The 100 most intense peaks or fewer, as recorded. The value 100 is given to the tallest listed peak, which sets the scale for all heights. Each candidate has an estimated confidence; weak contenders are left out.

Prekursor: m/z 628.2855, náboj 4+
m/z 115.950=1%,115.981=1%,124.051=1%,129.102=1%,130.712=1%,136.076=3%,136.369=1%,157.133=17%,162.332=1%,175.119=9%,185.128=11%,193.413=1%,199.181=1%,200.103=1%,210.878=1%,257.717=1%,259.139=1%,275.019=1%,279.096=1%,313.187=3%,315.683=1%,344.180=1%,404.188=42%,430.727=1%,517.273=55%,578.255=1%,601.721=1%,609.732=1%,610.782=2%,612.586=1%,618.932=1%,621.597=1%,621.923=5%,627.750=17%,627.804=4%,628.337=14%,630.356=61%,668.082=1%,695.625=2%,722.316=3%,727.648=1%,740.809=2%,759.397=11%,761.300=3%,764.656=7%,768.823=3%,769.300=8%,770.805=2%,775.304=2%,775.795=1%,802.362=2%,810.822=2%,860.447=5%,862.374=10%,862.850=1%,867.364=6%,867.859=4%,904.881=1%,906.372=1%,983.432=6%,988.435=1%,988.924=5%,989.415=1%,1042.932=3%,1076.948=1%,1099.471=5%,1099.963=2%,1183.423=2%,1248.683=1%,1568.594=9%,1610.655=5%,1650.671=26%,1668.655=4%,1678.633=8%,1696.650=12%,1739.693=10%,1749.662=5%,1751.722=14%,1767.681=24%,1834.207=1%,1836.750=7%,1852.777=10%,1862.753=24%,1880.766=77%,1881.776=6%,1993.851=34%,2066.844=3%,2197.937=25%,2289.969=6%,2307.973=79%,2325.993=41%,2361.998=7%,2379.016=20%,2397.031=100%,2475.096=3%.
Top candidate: IAQLEEELEEEQGNTELINDR plus a calcium ion in place of two protons (+37.947 Da), site not determined
Match confidence: probable, 90%
Also possible: n/a
Protein: Myosin-9 (MYH9, P35579)
Species: Homo sapiens
Precursor neutral mass: 2509.113 Da
Peak identities: 157.133 = a2; 175.119 = y1; 185.128 = b2; 200.103 = AQ internal; 259.139 = y4++; 313.187 = b3; 315.683 = y5++; 344.180 = TEL internal; 404.188 = y3; 430.727 = y7++; 517.273 = y4; 630.356 = y5; 759.397 = y6; 860.447 = y7; 1042.932 = y17++; 1099.471 = y18++; 1099.963 = y18++ isotope; 1650.671 = b14; 1751.722 = b15; 1852.777 = a16; 1862.753 = b16-H2O; 1880.766 = b16; 1881.776 = b16 isotope; 1993.851 = b17; 2066.844 = y17-H2O; 2197.937 = y18; 2307.973 = y19-H2O; 2325.993 = y19; 2379.016 = y20-H2O; 2397.031 = y20

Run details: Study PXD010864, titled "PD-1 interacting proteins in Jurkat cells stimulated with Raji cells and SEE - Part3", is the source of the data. Species: Homo sapiens. Digestion: trypsin. The spectra were recorded on Orbitrap Fusion Lumos. Peaks come from MaxQuant's processed lists, in which most multiply charged fragments are given as 1+.